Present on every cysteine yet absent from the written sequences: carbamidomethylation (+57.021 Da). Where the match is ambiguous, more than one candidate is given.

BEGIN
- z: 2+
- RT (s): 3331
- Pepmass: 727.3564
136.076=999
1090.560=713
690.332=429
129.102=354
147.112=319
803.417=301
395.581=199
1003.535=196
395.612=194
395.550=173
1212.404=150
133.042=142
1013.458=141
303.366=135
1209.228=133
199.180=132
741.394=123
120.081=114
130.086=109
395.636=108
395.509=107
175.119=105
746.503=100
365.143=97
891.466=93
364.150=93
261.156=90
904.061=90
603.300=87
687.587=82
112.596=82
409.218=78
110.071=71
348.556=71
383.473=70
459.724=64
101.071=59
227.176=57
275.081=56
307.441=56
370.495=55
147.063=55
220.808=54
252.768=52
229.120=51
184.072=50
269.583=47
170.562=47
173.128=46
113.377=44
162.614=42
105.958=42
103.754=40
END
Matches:
1. (ac)-SAYSSLLSGHAYR [99%]
Mods: acetylation on the N-terminus
Chemical formula: C64H96N18O21
Precursor mass error: -1.0 ppm
Organism: Schistosoma mansoni
Measured neutral mass: 1452.698 Da
Matched peaks: 110.071 is immonium H, 136.076 is immonium Y, 175.119 is y1, 199.180 is int(LL-CO), 227.176 is int(LL), 364.150 is b3, 409.218 is y3, 603.300 is y5, 690.332 is y6, 803.417 is y7, 1003.535 is y9, 1090.560 is y10

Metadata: Taxonomy: Schistosoma mansoni. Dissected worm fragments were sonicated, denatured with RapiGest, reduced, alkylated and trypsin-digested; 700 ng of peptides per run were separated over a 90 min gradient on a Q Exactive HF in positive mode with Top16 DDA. Sample details: material: esophageal fragment of adult worm; time: adult, 45 days after mouse infection. Enzymatic digestion was performed using trypsin. Instrument of acquisition: Q Exactive HF.